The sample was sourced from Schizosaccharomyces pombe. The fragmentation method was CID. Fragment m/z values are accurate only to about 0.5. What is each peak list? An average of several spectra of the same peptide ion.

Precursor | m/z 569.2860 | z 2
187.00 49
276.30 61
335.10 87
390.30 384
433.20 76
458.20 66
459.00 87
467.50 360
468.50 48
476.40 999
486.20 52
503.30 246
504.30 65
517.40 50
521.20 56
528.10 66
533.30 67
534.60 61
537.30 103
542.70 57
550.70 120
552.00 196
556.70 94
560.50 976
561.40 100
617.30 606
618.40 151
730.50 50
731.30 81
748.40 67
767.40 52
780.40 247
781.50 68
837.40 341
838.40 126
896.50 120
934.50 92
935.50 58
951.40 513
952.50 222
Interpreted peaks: [(276.30, "y2"), (390.30, "y3"), (503.30, "y4"), (617.30, "y5"), (780.40, "y6"), (837.40, "y7"), (951.40, "y8"), (476.40, "y8^2"), (187.00, "b2"), (521.20, "b5"), (748.40, "b7"), (486.20, "y4-17"), (934.50, "y8-17"), (730.50, "b7-18"), (731.30, "b7-17"), (560.50, "parent-18^2"), (618.40, "y5+i"), (781.50, "y6+i"), (838.40, "y7+i"), (952.50, "y8+i")]
Likeliest peptide: SVNGYNINTR (prob. 99%)
PTMs: none
Formula: C47H76N16O17
Calculated mass: 1136.5574 Da
From protein: Probable proteasome subunit beta type-6 (pam1, Q9UQY2)
Position in protein: 33-42
Order not fixed by the main ion series: S1-V2, T9-R10